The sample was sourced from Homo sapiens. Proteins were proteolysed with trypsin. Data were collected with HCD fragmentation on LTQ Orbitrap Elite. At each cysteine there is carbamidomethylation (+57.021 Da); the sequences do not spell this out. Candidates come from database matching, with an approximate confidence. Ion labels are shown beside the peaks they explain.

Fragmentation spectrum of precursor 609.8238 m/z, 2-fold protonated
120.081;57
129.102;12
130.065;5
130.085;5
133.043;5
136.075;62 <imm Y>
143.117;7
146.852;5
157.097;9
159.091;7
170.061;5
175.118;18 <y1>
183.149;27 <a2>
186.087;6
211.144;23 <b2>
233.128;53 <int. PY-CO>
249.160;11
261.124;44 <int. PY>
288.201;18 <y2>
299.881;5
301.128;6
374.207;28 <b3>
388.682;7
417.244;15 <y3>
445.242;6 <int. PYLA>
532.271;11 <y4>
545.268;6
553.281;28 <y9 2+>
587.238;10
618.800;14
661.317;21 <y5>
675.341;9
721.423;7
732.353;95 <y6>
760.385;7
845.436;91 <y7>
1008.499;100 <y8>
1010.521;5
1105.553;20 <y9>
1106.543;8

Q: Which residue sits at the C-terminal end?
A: R, that is, arginine.

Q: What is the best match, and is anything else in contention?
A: LPYLAEDELR, very strong, 99%

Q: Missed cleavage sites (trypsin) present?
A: No site was missed.

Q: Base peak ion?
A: Peak m/z 1008.499 -> y8: the last 8 residues (YLAEDELR), charge 1+.

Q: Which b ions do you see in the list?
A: b2 and b3.

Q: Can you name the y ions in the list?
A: y1, y2, y3, y4, y5, y6, y7, y8 and y9.